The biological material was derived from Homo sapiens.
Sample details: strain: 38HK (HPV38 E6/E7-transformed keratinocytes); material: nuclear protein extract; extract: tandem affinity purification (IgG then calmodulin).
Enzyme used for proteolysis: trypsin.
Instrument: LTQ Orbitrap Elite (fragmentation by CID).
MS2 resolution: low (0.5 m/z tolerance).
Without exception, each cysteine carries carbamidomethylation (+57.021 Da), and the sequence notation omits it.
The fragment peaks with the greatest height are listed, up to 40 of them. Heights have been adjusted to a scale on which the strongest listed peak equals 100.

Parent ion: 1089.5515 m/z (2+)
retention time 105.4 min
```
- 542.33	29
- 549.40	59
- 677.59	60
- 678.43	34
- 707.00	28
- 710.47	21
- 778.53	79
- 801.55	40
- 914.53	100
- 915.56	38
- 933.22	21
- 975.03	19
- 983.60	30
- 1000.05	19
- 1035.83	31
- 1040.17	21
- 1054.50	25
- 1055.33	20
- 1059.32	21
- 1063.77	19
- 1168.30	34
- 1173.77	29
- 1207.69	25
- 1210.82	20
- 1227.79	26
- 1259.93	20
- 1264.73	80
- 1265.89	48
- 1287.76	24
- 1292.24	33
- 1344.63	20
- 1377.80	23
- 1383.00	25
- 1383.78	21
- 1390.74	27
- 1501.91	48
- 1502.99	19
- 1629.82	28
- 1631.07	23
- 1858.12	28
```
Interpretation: (carb)-GITNLCVIGGDGSLTGANLFR
Confidence: 0.35
Not ruled out: n/a
Measured neutral mass: 2177.088 Da
Ions assigned: 549.40 y4+ | 677.59 y6+ | 778.53 y7+ | 1035.83 y10+ | 1207.69 y12+ | 1264.73 y13+ | 1377.80 y14+ | 542.33 b5+ | 801.55 b7+ | 914.53 b8+ | 1287.76 b13+ | 1501.91 b15+ | 1629.82 b17+ | 678.43 y6+ isotope | 915.56 b8+ isotope | 1265.89 y13+ isotope | 1502.99 b15+ isotope